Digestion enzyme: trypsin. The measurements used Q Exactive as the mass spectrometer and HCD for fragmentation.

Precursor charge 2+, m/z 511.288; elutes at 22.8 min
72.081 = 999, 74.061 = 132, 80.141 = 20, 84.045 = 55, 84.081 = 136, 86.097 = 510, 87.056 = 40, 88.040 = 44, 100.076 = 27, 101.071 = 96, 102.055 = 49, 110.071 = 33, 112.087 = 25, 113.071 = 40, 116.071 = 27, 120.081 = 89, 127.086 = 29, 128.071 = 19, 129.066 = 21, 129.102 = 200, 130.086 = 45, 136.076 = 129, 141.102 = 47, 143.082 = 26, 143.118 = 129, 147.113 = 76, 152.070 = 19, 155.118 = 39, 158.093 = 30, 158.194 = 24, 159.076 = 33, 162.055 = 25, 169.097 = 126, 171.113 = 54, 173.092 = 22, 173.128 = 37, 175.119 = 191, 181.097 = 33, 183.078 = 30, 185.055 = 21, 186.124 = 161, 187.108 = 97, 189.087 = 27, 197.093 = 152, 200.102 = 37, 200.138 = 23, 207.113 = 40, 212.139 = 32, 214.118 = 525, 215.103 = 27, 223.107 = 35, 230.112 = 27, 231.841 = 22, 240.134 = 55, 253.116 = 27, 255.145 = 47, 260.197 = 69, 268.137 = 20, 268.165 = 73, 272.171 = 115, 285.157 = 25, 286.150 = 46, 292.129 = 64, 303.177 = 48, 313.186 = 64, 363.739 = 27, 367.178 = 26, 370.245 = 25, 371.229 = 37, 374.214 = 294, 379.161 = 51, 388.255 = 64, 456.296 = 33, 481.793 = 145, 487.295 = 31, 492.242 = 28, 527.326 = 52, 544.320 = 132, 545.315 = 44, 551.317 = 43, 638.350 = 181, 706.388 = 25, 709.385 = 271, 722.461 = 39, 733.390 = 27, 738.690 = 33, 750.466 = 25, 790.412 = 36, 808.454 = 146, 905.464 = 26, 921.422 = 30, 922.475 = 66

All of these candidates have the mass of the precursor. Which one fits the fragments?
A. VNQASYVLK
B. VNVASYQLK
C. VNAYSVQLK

Best fit: B
The number of matched b and y ions is 4 for A, 9 for B and 6 for C.

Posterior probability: 0.99
Marked peaks: immonium V 72.08; immonium Q-NH3 84.05; immonium K-NH3 84.08; immonium L/I 86.10; immonium N 87.06; immonium Q 101.07; y1-H2O 129.10; y1-NH3 130.09; immonium Y 136.08; internal-VA-CO 143.12; y1 147.11; internal-AS 159.08; internal-VA 171.11; a2 186.12; b2-NH3 197.09; b2 214.12; y2 260.20; internal-NVA 285.16; internal-YQ 292.13; b3 313.19; y3-H2O 370.25; y3-NH3 371.23; internal-SYQ 379.16; y3 388.26; internal-SYQL 492.24; y4 551.32; y5 638.35; y6 709.39; y7 808.45; y8-NH3 905.46